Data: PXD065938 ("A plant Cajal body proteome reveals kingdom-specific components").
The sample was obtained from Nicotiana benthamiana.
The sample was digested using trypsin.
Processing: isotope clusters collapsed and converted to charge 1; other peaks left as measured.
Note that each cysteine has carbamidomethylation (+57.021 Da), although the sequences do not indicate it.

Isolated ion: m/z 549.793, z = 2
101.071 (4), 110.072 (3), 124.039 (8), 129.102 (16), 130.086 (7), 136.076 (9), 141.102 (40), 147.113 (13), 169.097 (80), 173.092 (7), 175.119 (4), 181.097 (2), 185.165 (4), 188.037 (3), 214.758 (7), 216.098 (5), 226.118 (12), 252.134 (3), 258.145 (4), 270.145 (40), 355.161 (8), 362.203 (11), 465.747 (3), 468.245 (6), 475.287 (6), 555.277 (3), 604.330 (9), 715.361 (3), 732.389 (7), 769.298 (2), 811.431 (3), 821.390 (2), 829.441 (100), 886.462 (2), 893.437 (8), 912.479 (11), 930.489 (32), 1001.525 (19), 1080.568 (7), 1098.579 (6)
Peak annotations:
mz,ion
147.113,y1
362.203,y3
475.287,y4
604.330,y5
732.389,y6
829.441,y7
930.489,y8
465.747,y8^2
1001.525,y9
169.097,b2
270.145,b3
129.102,y1-18
130.086,y1-17
258.145,y2-17
715.361,y6-17
811.431,y7-18
912.479,y8-18
252.134,b3-18
141.102,a2
1098.579,precursor
173.092,internal AT
216.098,internal SQ
226.118,internal PQ
355.161,internal PQE
468.245,internal PQEL
555.277,internal PQELS
101.071,imm. Q
ID: PATPQELSQK [firm]
Modifications: none
Chemical formula: C47H79N13O17
Calculated monoisotopic mass: 1097.5717 Da
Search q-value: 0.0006
Order taken from the database: S8-Q9